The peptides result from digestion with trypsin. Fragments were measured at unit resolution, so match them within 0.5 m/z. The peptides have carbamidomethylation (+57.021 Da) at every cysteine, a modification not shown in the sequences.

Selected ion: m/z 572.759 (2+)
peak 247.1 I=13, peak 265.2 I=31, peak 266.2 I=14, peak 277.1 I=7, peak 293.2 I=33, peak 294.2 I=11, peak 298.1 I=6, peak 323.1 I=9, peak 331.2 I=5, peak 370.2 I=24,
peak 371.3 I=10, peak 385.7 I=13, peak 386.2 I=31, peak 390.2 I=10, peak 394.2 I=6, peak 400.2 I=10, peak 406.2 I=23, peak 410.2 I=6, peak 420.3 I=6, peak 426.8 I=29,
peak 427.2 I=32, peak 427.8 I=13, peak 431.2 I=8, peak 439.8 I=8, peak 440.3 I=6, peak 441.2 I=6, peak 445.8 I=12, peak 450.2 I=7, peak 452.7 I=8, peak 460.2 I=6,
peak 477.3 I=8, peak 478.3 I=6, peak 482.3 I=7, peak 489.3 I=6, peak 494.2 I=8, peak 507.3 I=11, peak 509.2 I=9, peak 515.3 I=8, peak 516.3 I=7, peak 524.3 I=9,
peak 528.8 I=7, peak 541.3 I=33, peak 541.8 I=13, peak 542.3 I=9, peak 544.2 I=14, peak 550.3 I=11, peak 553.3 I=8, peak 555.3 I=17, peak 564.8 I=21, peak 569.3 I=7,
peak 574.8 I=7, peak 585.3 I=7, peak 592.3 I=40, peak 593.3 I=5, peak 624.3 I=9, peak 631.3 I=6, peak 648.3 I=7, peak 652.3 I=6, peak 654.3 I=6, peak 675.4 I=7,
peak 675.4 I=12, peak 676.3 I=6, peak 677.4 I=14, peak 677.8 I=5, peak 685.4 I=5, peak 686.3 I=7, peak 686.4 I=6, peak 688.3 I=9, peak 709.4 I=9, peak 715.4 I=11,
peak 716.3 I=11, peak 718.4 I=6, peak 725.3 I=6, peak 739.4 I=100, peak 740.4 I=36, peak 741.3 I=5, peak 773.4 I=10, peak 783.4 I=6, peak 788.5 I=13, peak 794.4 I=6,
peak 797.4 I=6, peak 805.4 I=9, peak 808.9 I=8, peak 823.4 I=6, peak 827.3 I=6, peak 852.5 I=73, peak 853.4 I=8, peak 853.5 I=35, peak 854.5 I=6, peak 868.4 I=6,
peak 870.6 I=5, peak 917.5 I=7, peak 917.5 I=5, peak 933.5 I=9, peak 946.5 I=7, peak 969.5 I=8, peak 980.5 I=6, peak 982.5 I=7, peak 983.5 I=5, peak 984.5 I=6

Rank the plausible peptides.
YEIM(+15.99)DGSSVK
Confidence in the match: fairly confident
Close rivals: none

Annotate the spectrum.
265.2 a2 | 293.2 b2 | 370.2 y7++ | 406.2 b3 | 420.3 y4 | 426.8 y8++ | 460.2 y5-NH3 | 477.3 y5 | 553.3 b4 | 592.3 y6 | 593.3 y6 iso1 | 725.3 b6 | 739.4 y7 | 740.4 y7 iso1 | 794.4 b7-H2O | 852.5 y8 | 853.4 y8 iso1 | 980.5 b9-H2O

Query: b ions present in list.
b2, b3, b4 and b6.

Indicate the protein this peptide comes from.
Carboxypeptidase Y-deficient protein 8 (PEP8, P40335), residues 316 to 325.